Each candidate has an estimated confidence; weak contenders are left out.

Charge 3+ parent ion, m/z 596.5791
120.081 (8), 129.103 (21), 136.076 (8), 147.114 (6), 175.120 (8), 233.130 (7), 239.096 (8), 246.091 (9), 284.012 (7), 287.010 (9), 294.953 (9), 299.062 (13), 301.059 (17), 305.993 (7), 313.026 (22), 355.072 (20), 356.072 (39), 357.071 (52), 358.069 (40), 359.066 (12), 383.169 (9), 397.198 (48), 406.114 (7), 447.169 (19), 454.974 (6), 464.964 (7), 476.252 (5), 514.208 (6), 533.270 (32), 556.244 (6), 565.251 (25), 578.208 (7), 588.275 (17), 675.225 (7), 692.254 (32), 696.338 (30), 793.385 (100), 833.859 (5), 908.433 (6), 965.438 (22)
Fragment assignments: 147.114: y1 | 476.252: y5 | 533.270: y6 | 696.338: y7 | 793.385: y8 | 397.198: y8 2+ | 965.438: y10 | 447.169: b6 | 578.208: b7 | 692.254: b8 | 129.103: y1-H2O | 383.169: b6-CH4SO | 514.208: b7-CH4SO | 675.225: b8-NH3 | 246.091: int. MN | 136.076: Y immonium
Likeliest peptide: M[Oxidation]GGGGAMNMGDPYGSGGQK, probability 0.85 / MGGGGAM[Oxidation]NMGDPYGSGGQK, probability 0.15
Modified residues: oxidation on M1
Elemental formula: C70H110N22O27S3
Calculated mass: 1786.7073 Da
Precursor mass error: +4.6 ppm
Organism: Homo sapiens
Precursor neutral mass: 1786.715 Da
Stretches of unproven order: M1-A6, G10-D11, S15-Q18

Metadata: The sample comes from Homo sapiens. Protein digestion was performed with trypsin. Fragmentation used: HCD.